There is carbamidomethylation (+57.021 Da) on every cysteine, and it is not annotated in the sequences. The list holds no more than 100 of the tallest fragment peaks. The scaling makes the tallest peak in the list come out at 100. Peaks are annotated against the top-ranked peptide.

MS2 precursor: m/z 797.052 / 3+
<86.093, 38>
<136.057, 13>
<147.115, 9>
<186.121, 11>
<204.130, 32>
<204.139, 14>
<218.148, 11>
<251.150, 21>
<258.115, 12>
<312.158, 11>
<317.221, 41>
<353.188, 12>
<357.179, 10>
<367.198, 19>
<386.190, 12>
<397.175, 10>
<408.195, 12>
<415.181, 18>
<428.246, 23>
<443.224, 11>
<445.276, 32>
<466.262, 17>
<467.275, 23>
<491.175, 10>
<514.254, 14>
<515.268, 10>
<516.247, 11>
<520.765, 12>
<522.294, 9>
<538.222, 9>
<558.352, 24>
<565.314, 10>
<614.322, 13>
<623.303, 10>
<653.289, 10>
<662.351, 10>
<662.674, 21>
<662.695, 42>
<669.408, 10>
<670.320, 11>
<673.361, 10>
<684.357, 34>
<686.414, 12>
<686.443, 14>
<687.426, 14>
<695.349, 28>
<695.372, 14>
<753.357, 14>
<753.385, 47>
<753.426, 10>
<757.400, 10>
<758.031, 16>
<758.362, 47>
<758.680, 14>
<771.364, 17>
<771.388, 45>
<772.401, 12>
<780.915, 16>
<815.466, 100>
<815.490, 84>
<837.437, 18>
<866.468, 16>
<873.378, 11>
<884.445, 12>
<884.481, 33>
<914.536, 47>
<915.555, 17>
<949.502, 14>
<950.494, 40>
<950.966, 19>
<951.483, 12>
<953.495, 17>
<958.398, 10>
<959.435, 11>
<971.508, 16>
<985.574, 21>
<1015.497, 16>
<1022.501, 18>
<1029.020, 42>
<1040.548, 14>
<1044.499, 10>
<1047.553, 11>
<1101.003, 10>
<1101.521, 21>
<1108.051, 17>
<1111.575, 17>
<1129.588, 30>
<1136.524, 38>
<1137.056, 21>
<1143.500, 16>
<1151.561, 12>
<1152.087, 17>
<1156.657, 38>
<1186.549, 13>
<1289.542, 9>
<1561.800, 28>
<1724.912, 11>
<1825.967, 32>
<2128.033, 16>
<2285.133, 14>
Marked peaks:
771.388	b7
1136.524	b22++
684.357	b6
1129.588	b11
251.150	b2
953.495	b9-H2O
1111.575	b11-H2O
971.508	b9
866.468	b8-H2O
753.357	b7-H2O
386.190	b7++
884.445	b8
520.765	b10-H2O++
1101.003	b21++
Likeliest peptide: IHGVNYSISSACATSAHCIGNAV
Chance of being right: 0.75
Observed mass: 2388.134 Da

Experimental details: Taxonomy: Escherichia coli. Sample details: extract: phosphopeptide enrichment. The protease used was trypsin. Instrument: TripleTOF 5600.